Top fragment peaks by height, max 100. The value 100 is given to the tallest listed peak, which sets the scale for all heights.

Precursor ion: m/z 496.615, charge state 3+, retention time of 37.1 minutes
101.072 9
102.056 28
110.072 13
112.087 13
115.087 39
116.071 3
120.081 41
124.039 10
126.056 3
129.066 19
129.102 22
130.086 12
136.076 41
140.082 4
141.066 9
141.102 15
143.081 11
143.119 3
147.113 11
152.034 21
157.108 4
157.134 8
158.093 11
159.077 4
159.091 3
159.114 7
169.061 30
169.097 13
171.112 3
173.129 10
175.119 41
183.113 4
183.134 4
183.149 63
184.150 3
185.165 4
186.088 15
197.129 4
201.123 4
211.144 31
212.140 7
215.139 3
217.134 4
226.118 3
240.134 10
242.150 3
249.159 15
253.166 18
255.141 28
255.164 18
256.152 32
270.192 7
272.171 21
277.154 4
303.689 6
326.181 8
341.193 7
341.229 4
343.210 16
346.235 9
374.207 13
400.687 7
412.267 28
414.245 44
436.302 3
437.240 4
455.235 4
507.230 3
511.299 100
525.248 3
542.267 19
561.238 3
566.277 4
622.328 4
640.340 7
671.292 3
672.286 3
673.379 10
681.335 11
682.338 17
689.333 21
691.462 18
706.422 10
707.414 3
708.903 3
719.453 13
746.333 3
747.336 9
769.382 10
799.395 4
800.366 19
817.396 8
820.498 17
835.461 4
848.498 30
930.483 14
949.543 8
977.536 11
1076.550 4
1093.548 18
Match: AALRPPLEEPAAPR
Conf.: 99%
Mods: none | Elemental formula: C66H110N20O19 | Calculated mass: 1486.8256 Da | Share of listed intensity explained: 45% | Bonds covered: 12 of 13 | Precursor neutral mass: 1486.823 Da | Order not shown by the fragments: L3-R4
Identified fragments:
102.056  imm(E)
112.087  imm(R-NH3)
115.087  a2
143.081  b2
157.108  y1-H2O
158.093  y1-NH3
175.119  y1
240.134  internal-PAA
255.141  y2-NH3
255.164  b5 2+
256.152  y5 2+
272.171  y2
303.689  b6 2+
326.181  y3-NH3
341.229  internal-ALR
343.210  y3
412.267  b4
414.245  y4
437.240  internal-PPLE
511.299  y5
566.277  internal-PPLEE
622.328  y6-H2O
640.340  y6
673.379  y12 2+
691.462  a7
708.903  y13 2+
719.453  b7
769.382  y7
820.498  a8
848.498  b8
949.543  a9
977.536  b9

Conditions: Sample source (organism): Homo sapiens. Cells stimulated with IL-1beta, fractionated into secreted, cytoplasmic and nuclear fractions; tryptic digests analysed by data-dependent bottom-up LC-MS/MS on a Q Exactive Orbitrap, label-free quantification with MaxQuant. Fragmentation = HCD.